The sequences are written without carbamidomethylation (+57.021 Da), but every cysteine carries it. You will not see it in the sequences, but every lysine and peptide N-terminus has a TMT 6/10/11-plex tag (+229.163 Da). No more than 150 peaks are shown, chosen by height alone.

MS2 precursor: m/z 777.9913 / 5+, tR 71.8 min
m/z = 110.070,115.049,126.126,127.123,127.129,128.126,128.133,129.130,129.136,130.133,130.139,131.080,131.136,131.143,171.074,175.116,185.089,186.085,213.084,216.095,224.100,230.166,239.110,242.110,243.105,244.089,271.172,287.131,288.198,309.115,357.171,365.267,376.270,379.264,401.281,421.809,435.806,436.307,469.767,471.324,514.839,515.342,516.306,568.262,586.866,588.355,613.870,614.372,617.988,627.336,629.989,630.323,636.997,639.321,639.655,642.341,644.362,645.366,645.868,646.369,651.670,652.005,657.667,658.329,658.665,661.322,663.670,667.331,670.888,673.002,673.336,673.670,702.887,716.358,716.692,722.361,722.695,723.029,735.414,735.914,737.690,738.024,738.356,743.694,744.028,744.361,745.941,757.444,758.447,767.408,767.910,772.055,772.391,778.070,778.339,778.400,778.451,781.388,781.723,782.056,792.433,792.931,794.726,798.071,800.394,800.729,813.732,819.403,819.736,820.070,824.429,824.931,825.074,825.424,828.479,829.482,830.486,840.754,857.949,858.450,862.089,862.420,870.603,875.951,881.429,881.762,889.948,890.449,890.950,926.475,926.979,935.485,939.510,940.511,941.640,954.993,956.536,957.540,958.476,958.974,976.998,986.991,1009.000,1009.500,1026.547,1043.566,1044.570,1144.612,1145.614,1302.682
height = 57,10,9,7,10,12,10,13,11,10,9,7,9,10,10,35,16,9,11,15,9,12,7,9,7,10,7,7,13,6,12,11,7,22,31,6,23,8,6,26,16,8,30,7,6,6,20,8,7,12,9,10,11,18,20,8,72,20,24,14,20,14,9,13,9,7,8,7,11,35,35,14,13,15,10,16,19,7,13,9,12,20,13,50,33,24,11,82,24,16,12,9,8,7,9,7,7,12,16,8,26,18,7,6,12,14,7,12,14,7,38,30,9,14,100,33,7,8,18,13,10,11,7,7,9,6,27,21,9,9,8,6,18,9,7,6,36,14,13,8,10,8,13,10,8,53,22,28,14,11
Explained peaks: [(175.116, "y1 +R"), (288.198, "y2 +I"), (401.281, "y3 +I"), (516.306, "y4 +D"), (644.362, "y5 +Q"), (757.444, "y6 +I"), (828.479, "y7 +A"), (956.536, "y8 +Q"), (1043.566, "y9 +S"), (1144.612, "y10 +T"), (1302.682, "y12 +GT"), (379.264, "b3++ +KAV"), (870.603, "b4 +L"), (435.806, "b4++"), (941.640, "b5 +A"), (471.324, "b5++"), (514.839, "b6++ +S"), (588.355, "b7++ +M(ox)"), (645.868, "b8++ +D"), (702.887, "b9++ +N"), (767.408, "b10++ +E"), (824.429, "b11++ +N"), (889.948, "b12++ +M"), (958.476, "b13++ +H"), (639.321, "b13+++"), (1009.000, "b14++ +T"), (673.002, "b14+++"), (743.694, "b16+++ +PD"), (781.388, "b17+++ +I"), (800.394, "b18+++ +G"), (819.403, "b19+++ +G"), (862.089, "b20+++ +Q"), (271.172, "y2-NH3"), (627.336, "y5-NH3"), (939.510, "y8-NH3"), (469.767, "y8-H2O++"), (1026.547, "y9-NH3"), (926.475, "y18-H2O++"), (976.998, "y19-H2O++"), (115.049, "internal GG"), (185.089, "internal PD-CO"), (186.085, "internal GQ"), (213.084, "internal PD"), (216.095, "internal SQ"), (239.110, "internal HT"), (243.105, "internal GGQ"), (244.089, "internal NE"), (287.131, "internal QGT"), (357.171, "internal IQD"), (568.262, "internal PDIGGQ"), (110.070, "Imm-H"), (230.166, "cleaved tag"), (126.126, "reporter ion"), (127.123, "reporter ion"), (127.129, "reporter ion"), (128.126, "reporter ion"), (128.133, "reporter ion"), (129.130, "reporter ion"), (129.136, "reporter ion"), (130.133, "reporter ion"), (130.139, "reporter ion"), (131.136, "reporter ion"), (131.143, "reporter ion"), (436.307, "b4++ isotope"), (515.342, "b6++ isotope"), (639.655, "b13+++ isotope"), (645.366, "y5 isotope"), (646.369, "b8++ isotope"), (673.336, "b14+++ isotope"), (673.670, "b14+++ 2nd isotope"), (744.028, "b16+++ isotope"), (744.361, "b16+++ 2nd isotope"), (758.447, "y6 isotope"), (767.910, "b10++ isotope"), (781.723, "b17+++ isotope"), (782.056, "b17+++ 2nd isotope"), (800.729, "b18+++ isotope"), (819.736, "b19+++ isotope"), (820.070, "b19+++ 2nd isotope"), (824.931, "b11++ isotope"), (829.482, "y7 isotope"), (830.486, "y7 2nd isotope"), (862.420, "b20+++ isotope"), (890.449, "b12++ isotope"), (890.950, "b12++ 2nd isotope"), (926.979, "y18-H2O++ isotope"), (940.511, "y8-NH3 isotope"), (957.540, "y8 isotope"), (958.974, "b13++ isotope"), (1009.500, "b14++ isotope"), (1044.570, "y9 isotope"), (1145.614, "y10 isotope")]
Shortlist:
1) KAVLASM(ox)DNENMHTPDIGGQGTTSQAIQDIIR (99%)
PTMs: oxidation on M7
Chemical formula: C157[13C]8H275N45[15N]2O56S2
Mass error: -14.5 ppm
Matched intensity: 74%
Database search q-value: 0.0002
Source protein: Isocitrate dehydrogenase [NAD] subunit gamma 1, mitochondrial (Idh3g, P70404)
Measured neutral mass: 3884.920 Da
Residues whose order the peaks leave open: K1-V3, P15-D16, G21-T22

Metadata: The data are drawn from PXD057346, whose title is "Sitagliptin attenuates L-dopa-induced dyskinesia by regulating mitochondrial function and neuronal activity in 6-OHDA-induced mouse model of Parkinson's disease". The analysed material came from Mus musculus. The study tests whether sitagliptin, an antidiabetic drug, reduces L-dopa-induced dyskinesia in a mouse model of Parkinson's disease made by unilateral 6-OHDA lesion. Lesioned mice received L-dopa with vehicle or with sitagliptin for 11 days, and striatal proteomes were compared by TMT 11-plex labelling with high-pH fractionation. Recorded for this sample: run type: fraction series; material: striatum; mixed conditions: vehicle + L-dopa and sitagliptin + L-dopa; fraction: fraction 03. The proteins were cleaved with trypsin. The spectra come from Orbitrap Exploris 240, and fragmentation was by HCD.